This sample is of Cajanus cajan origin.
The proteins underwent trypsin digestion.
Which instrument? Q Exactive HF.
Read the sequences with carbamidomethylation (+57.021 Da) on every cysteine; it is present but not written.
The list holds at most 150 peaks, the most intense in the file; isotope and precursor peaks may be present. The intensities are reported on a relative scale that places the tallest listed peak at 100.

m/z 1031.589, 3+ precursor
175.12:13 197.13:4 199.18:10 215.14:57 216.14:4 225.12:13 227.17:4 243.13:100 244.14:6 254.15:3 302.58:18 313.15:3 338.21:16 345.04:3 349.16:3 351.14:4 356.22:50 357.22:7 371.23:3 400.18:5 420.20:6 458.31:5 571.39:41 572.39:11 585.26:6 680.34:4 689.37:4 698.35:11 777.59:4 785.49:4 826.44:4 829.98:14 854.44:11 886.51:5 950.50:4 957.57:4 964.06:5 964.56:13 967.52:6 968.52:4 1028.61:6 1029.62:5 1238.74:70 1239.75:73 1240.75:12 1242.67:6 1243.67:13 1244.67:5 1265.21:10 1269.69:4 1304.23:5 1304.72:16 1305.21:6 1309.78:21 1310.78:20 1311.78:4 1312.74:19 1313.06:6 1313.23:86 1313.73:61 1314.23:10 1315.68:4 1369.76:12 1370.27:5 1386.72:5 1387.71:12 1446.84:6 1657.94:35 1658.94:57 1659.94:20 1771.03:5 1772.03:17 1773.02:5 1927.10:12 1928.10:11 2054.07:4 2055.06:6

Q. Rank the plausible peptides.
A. EIILPTNSGQIGVLPNHAPIATAVDIGILR
Match confidence: 99%

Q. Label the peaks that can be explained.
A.
243.13  b2
1239.75  y12 13C
1238.74  y12
215.14  a2
1658.94  y16 13C
356.22  b3
571.39  y5
1657.94  y16
1309.78  y13
1310.78  y13 13C
1659.94  y16 13C2
1312.74  y26 2+
338.21  b3-H2O
1304.72  b13-H2O
175.12  y1
225.12  b2-H2O
1240.75  y12 13C2
1927.10  y19
572.39  y5 13C
1928.10  y19 13C
199.18  internal-II-CO
357.22  b3 13C
1028.61  y10
967.52  b19-H2O 2+
585.26  internal-PTNSGQ
244.14  b2 13C
1446.84  y14
420.20  internal-PNHA
1304.23  y26-NH3 2+
1771.03  y17
458.31  y4
1029.62  y10 13C
400.18  internal-PTNS
964.06  y19 2+
957.57  y9
1311.78  y13 13C2
785.49  y7
216.14  a2 13C
227.17  internal-II
313.15  internal-PTN
349.16  internal-PNH

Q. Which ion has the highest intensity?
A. That peak, m/z 243.13, is b2: the first 2 residues (EI), charge 1+.